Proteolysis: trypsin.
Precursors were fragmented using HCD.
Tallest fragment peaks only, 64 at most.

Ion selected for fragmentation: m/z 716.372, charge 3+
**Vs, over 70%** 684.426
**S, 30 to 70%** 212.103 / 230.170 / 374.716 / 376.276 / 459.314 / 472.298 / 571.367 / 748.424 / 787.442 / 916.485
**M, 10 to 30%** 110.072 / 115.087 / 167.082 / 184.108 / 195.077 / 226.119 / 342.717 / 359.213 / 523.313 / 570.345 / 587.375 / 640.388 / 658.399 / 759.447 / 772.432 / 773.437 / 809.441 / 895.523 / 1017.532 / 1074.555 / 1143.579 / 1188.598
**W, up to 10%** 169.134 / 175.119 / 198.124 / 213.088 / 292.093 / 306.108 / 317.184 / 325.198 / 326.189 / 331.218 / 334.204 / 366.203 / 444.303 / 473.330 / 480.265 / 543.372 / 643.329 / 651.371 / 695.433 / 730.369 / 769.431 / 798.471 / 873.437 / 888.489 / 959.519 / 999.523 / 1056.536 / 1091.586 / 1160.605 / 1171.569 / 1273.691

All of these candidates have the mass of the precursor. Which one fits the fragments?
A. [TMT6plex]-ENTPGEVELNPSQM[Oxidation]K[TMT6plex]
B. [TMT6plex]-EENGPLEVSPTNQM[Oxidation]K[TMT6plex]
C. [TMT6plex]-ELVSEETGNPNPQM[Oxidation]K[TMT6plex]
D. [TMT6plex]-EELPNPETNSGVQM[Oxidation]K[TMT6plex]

C; [TMT6plex]-ELVSEETGNPNPQM[Oxidation]K[TMT6plex]. Totals of matched b and y ions: 5 for A, 5 for B, 17 for C and 5 for D.

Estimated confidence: 99%
Labelled peaks: internal NP-28 184.108; internal PQ-28 198.124; internal NP 212.103; internal PQ 226.119; intact tag 230.170; y3^2+ 326.189; a1 331.218; y4-64^2+ 342.717; b1 359.213; y4-17^2+ 366.203; y4^2+ 374.716; y1 376.276; a2 444.303; y2-64 459.314; b2 472.298; y6^2+ 480.265; y2 523.313; a3 543.372; b3 571.367; y3-64 587.375; b4-18 640.388; y3 651.371; b4 658.399; y4-64 684.426; y4 748.424; a5 759.447; b5-18 769.431; b5 787.442; y5-64 798.471; a6 888.489; y6-64 895.523; b6 916.485; y6 959.519; b7-18 999.523; b7 1017.532; b8-18 1056.536; b8 1074.555; a9 1160.605; b9-17 1171.569; b9 1188.598